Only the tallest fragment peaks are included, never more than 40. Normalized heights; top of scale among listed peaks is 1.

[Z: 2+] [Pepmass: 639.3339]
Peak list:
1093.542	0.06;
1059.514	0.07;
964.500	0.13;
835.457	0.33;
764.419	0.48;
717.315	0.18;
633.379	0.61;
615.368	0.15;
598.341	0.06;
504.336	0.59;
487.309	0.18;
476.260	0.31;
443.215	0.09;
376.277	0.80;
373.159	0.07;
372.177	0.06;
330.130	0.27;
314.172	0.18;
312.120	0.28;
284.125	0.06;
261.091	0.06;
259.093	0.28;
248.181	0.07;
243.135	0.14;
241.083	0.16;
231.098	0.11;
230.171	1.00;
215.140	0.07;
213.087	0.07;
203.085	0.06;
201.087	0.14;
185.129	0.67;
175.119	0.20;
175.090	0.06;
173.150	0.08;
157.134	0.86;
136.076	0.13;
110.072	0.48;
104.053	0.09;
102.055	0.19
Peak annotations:
376.277 y1 +K[TMT6plex]
504.336 y2 +Q
633.379 y3 +E
764.419 y4 +M
835.457 y5 +A
964.500 y6 +E
1093.542 y7 +E
185.129 b2 +AL
314.172 b3 +E
443.215 b4 +E
487.309 y2-NH3
615.368 y3-H2O
157.134 a2
175.090 int AM-CO
201.087 int EA
203.085 int AM
215.140 int LE-CO
231.098 int EE-CO
241.083 int EE-H2O
243.135 int LE
259.093 int EE
261.091 int ME
312.120 int EEA-H2O
330.130 int EEA
372.177 int LEE
102.055 imm(E)
104.053 imm(M)
230.171 tag ion
Possible peptides:
* ALEEAMEQK[TMT6plex] 0.99
Modified residues: a TMT 6/10/11-plex tag on K9; Formula: C51[13C]4H93N12[15N]O19S; Calculated mass: 1276.6536 Da; Precursor mass error: -0.3 ppm; Intensity explained: 82%; Bond coverage: 7 of 8; Protein: Myosin-9 (MYH9, P35579); Protein's organism: Homo sapiens

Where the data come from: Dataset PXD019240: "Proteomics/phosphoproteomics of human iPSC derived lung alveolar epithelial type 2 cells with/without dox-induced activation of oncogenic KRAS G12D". The sample originates from Homo sapiens. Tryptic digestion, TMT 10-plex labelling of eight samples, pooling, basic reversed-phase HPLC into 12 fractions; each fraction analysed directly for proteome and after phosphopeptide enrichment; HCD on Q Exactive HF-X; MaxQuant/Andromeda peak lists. The sample: strain: iPSC line with NKX2-1 GFP and SFTPC tdTomato reporters; material: iPSC-derived alveolar epithelial type 2 cells; genotype: doxycycline-inducible KRAS G12D in AAVS1; extract: whole proteome; tmt mix: doxycycline vs vehicle. The proteins had been digested by trypsin. Data were collected on Q Exactive HF-X. Note that fragments of known charge are reported as if singly charged.